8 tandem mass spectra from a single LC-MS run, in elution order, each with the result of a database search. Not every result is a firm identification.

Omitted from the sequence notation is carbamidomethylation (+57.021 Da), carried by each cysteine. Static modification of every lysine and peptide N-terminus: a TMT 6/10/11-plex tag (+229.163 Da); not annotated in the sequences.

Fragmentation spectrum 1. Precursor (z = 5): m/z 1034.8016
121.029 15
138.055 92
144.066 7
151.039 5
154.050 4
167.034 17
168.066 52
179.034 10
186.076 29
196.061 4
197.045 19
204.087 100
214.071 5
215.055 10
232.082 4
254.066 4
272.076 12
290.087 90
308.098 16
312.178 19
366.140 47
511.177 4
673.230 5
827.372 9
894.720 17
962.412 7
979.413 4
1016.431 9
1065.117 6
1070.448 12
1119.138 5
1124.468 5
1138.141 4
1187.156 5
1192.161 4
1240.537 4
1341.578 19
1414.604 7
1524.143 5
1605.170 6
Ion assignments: 138.055 oxonium HexNAc fragment | 144.066 oxonium HexNAc fragment | 168.066 oxonium HexNAc-2H2O | 186.076 oxonium HexNAc-H2O | 204.087 oxonium HexNAc | 290.087 oxonium NeuGc-H2O | 308.098 oxonium NeuGc | 312.178 y2 | 366.140 oxonium HexHexNAc | 827.372 b5 | 894.720 Y1+++ | 962.412 Y2+++ | 979.413 y8 | 1016.431 Y3+++ | 1070.448 Y4+++ | 1124.468 Y5+++ | 1240.537 y10 | 1341.578 Y1++ | 1414.604 Y1+Fuc++ | 1524.143 Y3++ | 1605.170 Y4++
Putative IDs:
  DESEHPN[+2689.9105]NSFNPCSAHDHR selected as M+1	very likely
Cleavages seen: 4 of 18
Measured neutral mass: 5168.972 Da (M+1 peak)
Residues whose order the peaks leave open: D1-H5, P6-S9, F10-N11, P12-D17, H18-R19

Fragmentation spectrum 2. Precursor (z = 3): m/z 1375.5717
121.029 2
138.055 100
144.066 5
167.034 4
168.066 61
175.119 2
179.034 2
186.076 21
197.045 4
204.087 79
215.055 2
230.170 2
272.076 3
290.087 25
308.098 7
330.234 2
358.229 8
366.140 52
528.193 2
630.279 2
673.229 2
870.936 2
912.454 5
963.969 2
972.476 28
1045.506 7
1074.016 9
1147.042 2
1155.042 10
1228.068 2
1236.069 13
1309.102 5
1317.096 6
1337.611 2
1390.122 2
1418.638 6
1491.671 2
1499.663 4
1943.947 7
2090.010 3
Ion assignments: 138.055 oxonium HexNAc fragment | 144.066 oxonium HexNAc fragment | 168.066 oxonium HexNAc-2H2O | 175.119 y1 | 186.076 oxonium HexNAc-H2O | 204.087 oxonium HexNAc | 230.170 intact tag | 290.087 oxonium NeuGc-H2O | 308.098 oxonium NeuGc | 330.234 a1 | 358.229 b1 | 366.140 oxonium HexHexNAc | 528.193 oxonium Hex2HexNAc | 630.279 y5 | 870.936 Y0++ | 972.476 Y1++ | 1045.506 Y1+Fuc++ | 1074.016 Y2++ | 1147.042 Y2+Fuc++ | 1155.042 Y3++ | 1236.069 Y4++ | 1317.096 Y5++ | 1943.947 Y1 | 2090.010 Y1+Fuc
Putative IDs:
  QPGEN[+2382.8202]GSIVTCGHR selected as M+1	very likely
Cleavages seen: 3 of 13
Measured neutral mass: 4123.693 Da (M+1 peak)
Residues whose order the peaks leave open: P2-V9, T10-H13

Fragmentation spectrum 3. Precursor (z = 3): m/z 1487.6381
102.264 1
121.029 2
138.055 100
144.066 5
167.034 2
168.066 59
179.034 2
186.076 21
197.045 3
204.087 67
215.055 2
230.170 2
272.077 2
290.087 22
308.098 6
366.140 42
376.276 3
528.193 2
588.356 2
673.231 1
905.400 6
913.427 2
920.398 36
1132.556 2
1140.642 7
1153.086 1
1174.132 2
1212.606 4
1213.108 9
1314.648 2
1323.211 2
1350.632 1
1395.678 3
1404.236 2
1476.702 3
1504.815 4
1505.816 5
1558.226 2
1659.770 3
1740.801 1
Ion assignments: none
Putative IDs: not identified
Measured neutral mass: 4459.892 Da

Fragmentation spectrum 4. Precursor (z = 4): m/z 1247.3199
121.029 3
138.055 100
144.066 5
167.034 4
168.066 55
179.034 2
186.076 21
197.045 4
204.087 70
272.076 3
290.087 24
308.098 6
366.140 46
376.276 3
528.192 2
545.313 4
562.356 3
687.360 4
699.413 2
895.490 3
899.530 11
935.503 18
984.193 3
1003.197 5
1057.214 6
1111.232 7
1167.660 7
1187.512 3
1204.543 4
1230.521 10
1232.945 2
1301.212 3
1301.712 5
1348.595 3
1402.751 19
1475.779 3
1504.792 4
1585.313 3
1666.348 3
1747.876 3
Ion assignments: none
Putative IDs: unidentified
Measured neutral mass: 4985.250 Da

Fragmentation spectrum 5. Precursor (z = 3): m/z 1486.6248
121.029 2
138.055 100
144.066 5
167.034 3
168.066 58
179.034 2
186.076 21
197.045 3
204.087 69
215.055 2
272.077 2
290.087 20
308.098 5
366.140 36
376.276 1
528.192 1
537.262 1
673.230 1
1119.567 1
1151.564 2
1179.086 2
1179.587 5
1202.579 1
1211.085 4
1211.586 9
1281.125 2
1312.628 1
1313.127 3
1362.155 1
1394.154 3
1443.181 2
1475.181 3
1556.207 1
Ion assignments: none
Putative IDs: unassigned
Measured neutral mass: 4456.853 Da

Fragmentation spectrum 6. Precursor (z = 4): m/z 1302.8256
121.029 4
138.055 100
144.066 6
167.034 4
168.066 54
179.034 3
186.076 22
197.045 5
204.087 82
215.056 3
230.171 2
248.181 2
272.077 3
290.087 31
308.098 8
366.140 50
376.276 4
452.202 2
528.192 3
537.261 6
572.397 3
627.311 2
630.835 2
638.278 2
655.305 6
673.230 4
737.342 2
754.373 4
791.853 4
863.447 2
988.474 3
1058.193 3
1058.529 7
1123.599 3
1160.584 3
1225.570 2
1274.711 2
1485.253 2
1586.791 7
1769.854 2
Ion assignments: none
Putative IDs: no peptide assigned
Measured neutral mass: 5207.273 Da

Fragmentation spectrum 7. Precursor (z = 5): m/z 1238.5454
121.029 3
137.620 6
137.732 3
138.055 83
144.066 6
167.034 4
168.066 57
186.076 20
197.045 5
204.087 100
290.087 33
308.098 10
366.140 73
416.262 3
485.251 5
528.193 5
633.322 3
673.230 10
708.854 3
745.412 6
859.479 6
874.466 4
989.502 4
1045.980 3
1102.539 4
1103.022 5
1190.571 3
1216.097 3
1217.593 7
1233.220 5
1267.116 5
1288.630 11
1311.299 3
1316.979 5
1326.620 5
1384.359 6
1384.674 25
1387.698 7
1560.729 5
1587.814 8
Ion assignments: none
Putative IDs: unknown
Measured neutral mass: 6187.691 Da

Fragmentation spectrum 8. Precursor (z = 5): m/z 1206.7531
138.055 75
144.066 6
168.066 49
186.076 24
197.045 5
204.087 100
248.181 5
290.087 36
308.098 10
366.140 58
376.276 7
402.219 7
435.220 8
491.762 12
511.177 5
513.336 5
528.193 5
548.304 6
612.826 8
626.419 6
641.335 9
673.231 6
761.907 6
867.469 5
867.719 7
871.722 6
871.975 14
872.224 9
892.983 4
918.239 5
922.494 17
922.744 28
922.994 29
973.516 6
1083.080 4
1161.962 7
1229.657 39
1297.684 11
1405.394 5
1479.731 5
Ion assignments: none
Putative IDs: none found
Measured neutral mass: 6028.729 Da

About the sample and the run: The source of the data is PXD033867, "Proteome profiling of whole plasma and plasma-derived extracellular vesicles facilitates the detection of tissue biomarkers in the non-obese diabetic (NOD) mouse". The sample derives from Mus musculus. Plasma from pre-diabetic NOD mice (a type 1 diabetes model) was profiled as whole depleted plasma and as plasma-derived extracellular vesicle fractions. The aim was to test whether parallel analysis increases proteome depth and helps find tissue-enriched proteins. Conditions of this sample: strain: NOD; fraction: HiRIEF fraction 01. The digestion used trypsin. These are HCD spectra acquired on Q Exactive HF.